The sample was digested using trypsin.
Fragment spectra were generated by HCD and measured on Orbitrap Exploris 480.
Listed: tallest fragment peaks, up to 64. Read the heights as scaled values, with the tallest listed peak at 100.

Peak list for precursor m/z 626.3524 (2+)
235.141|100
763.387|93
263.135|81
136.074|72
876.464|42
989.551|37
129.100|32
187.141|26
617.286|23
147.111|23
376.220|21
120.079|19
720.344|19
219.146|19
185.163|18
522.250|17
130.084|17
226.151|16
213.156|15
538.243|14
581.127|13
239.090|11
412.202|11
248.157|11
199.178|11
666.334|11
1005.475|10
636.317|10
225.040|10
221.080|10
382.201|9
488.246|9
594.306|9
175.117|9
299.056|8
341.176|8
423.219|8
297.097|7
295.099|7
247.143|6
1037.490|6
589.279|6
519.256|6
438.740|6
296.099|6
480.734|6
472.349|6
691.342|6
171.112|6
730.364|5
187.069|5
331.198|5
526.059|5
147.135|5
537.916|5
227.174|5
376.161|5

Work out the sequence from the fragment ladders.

Converting the precursor at m/z 626.3524 (2+) to neutral mass gives 1250.690 Da.

For the y series, read from the C-terminus and start from water plus a proton (19.018):
y1 147.111: +128.093 = K
y3 423.219: +276.108 = tentatively E + F, order unknown
y4 538.243: +115.024 = D
y5 666.334: +128.091 = K
y6 763.387: +97.053 = P
y7 876.464: +113.077 = L/I
y8 989.551: +113.087 = L/I
Taking the last y ion from MH+ leaves 262.15 = tentatively V + Y, order unknown

b ladder (N-terminus first), start = proton (1.007):
b2 263.135: +262.128 = tentatively V + Y, order unknown
b3 376.220: +113.085 = L/I

Combined: <gap 262.128>LLPKD<gap 276.108>K. These steps give only the mass of each gap. Each L may be isoleucine.

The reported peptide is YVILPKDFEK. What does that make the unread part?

The gap of 262.128 is YV, calculated 262.132.
The gap of 276.108 is FE, calculated 276.111.
Peptide mass: 1250.691 Da (calculated).

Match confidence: very high, 99%
Ions assigned: 120.08 is imm(F) | 129.10 is y1-H2O | 130.08 is y1-NH3 | 136.07 is imm(Y) | 147.11 is y1 | 185.16 is int. VI-CO | 199.18 is int. IL-CO | 213.16 is int. VI | 226.15 is int. PK | 227.17 is int. IL | 235.14 is a2 | 263.14 is b2 | 341.18 is int. PKD | 376.22 is b3 | 382.20 is y6++ | 423.22 is y3 | 438.74 is y7++ | 488.25 is int. PKDF | 538.24 is y4 | 617.29 is int. PKDFE | 666.33 is y5 | 763.39 is y6 | 876.46 is y7 | 989.55 is y8